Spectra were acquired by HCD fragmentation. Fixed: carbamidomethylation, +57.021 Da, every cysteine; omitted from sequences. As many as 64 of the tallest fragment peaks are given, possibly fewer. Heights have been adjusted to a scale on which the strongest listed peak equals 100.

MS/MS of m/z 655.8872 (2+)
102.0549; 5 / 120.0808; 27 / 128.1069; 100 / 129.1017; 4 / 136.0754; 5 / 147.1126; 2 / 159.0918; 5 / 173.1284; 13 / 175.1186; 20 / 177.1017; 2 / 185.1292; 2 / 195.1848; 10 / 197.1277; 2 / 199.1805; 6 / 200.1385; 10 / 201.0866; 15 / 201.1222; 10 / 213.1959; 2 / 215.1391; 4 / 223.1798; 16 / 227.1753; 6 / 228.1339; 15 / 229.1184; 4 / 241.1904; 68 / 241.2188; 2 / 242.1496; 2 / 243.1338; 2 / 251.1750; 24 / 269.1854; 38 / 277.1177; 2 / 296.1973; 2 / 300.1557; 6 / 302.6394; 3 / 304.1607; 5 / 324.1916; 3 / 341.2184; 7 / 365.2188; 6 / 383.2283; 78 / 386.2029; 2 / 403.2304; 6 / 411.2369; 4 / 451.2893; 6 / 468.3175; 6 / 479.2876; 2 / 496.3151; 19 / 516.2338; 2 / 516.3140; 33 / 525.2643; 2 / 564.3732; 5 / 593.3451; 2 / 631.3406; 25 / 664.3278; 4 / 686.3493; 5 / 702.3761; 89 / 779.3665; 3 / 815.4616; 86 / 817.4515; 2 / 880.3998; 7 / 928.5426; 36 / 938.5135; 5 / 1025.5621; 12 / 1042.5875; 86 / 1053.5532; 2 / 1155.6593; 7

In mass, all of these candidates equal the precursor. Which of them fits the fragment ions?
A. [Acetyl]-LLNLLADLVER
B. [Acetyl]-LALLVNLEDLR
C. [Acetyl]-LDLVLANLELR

Answer A: [Acetyl]-LLNLLADLVER. Matched b and y ions by option: 12 for A, 3 for B and 2 for C.

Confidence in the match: firm
Peak assignments:
* 102.0549 = imm E
* 128.1069 = a(1)
* 175.1186 = y(1)
* 185.1292 = internal LA
* 199.1805 = internal LL-CO
* 200.1385 = internal LN-CO
* 201.1222 = internal DL-CO
* 227.1753 = internal LL
* 228.1339 = internal LN
* 229.1184 = internal DL
* 241.1904 = a(2)
* 251.1750 = b(2)-H2O
* 269.1854 = b(2)
* 300.1557 = internal LAD
* 304.1607 = y(2)
* 341.2184 = internal LNL
* 365.2188 = b(3)-H2O
* 383.2283 = b(3)
* 386.2029 = y(3)-NH3
* 403.2304 = y(3)
* 468.3175 = a(4)
* 479.2876 = b(4)-NH3
* 496.3151 = b(4)
* 516.3140 = y(4)
* 631.3406 = y(5)
* 702.3761 = y(6)
* 815.4616 = y(7)
* 928.5426 = y(8)
* 1025.5621 = y(9)-NH3
* 1042.5875 = y(9)